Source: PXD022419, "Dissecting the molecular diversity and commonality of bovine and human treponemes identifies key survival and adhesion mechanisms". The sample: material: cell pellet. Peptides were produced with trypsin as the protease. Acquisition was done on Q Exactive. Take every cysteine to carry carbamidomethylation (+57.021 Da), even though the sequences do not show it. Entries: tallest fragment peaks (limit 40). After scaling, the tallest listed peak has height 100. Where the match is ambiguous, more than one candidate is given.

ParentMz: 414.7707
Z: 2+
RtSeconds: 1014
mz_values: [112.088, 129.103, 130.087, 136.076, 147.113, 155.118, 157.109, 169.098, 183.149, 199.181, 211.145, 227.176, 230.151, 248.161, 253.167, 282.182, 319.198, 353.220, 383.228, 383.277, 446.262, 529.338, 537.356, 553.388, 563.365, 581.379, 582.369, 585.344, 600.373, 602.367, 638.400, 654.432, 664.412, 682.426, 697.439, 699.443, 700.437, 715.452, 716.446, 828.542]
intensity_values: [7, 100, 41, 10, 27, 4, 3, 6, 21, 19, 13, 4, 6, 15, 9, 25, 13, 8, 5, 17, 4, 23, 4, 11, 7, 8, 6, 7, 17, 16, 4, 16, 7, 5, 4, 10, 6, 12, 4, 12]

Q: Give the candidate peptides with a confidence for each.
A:
  LIRPTTK, 99%

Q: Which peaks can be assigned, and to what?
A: 112.088: imm(R-NH3), 129.103: y1-H2O, 130.087: y1-NH3, 147.113: y1, 199.181: a2, 227.176: b2, 230.151: y2-H2O, 248.161: y2, 383.277: b3, 446.262: y4, 563.365: b5-H2O, 581.379: b5, 602.367: y5, 654.432: a6, 664.412: b6-H2O, 682.426: b6, 697.439: y6-H2O, 715.452: y6
Probably mixed in: KVAPLATK, charge 2, m/z 414.27; its peaks: 319.198: y3, 529.338: y5, 600.373: y6, 699.443: y7